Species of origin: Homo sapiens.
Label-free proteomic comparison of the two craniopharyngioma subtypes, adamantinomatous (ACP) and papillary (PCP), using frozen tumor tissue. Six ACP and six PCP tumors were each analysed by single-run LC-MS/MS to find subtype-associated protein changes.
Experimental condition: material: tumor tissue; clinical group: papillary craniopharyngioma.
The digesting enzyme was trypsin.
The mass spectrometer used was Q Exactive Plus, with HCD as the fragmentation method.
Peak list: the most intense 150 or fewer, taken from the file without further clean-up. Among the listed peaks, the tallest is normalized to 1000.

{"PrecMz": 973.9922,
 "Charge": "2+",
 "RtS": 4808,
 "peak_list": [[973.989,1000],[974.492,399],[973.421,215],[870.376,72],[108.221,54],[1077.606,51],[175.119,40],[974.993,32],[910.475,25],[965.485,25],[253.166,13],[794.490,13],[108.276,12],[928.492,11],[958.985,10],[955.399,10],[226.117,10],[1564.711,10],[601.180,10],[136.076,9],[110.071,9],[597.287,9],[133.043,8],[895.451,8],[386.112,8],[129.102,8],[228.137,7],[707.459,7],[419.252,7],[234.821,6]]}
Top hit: LRLPQVSPADSGEYVC[Carbamidomethyl]R (prob. 90%)
Mods: carbamidomethylation on C16 | Monoisotopic mass: 1945.9680 Da | Share of listed intensity explained: 81% | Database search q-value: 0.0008 | Source protein: Basement membrane-specific heparan sulfate proteoglycan core protein (HSPG2, P98160) | Position in protein: 2102-2118 | Organism: Homo sapiens
Peaks accounted for: 175.12 y1 +R; 597.29 y4 +YVC[Carbamidomethyl]; 870.38 y7 +SGE; 1564.71 y14; 707.46 b6; 794.49 b7 +S; 1077.61 b10 +PAD; 253.17 b2-NH3; 965.49 prec-NH3²⁺; 973.99 prec²⁺; 226.12 PQ internal; 133.04 imm(C(cam)); 136.08 imm(Y); 974.49 prec²⁺ isotope; 974.99 prec²⁺ 2nd isotope